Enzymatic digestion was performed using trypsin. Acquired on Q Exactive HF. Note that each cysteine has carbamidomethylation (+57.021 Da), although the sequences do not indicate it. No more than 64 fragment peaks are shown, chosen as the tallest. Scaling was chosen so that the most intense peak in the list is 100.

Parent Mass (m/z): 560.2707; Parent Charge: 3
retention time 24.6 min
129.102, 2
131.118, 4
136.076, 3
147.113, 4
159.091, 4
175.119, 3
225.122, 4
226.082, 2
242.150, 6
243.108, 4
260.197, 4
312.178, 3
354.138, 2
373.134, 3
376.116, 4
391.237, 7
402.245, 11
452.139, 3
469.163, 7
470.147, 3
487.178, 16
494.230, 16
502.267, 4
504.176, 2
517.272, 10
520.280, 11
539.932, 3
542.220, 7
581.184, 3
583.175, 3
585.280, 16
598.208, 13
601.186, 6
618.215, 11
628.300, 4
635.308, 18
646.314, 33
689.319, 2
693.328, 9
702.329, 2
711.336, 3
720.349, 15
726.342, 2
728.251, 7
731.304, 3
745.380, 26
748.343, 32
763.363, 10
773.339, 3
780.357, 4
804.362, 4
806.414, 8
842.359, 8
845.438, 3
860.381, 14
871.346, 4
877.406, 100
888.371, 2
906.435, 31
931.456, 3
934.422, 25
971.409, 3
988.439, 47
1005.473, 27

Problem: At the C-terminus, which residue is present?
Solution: Arginine (R)

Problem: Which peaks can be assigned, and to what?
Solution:
| m/z | ion |
|---|---|
| 136.076 | imm(Y) |
| 159.091 | imm(W) |
| 175.119 | y1 |
| 373.134 | internal EDGA |
| 402.245 | y4 |
| 517.272 | y5 |
| 585.280 | b5 |
| 628.300 | y6-H2O |
| 646.314 | y6 |
| 720.349 | a6 |
| 745.380 | y7 |
| 748.343 | b6 |
| 931.456 | y8 |
| 934.422 | b7 |

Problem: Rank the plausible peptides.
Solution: MRPAEYWVEDGAVR
How sure: 99%

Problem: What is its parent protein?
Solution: diaminopimelate decarboxylase (PPAR00522_LOCUS563, A0A7S0UMD3, Polytomella parva), residues 436 to 449; the same sequence is also encoded elsewhere (other genes: 1).

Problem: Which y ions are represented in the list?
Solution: y1, y4, y5, y6, y7 and y8.

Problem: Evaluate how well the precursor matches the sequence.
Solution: We calculate m/z 560.2717, so the error is -1.8 ppm.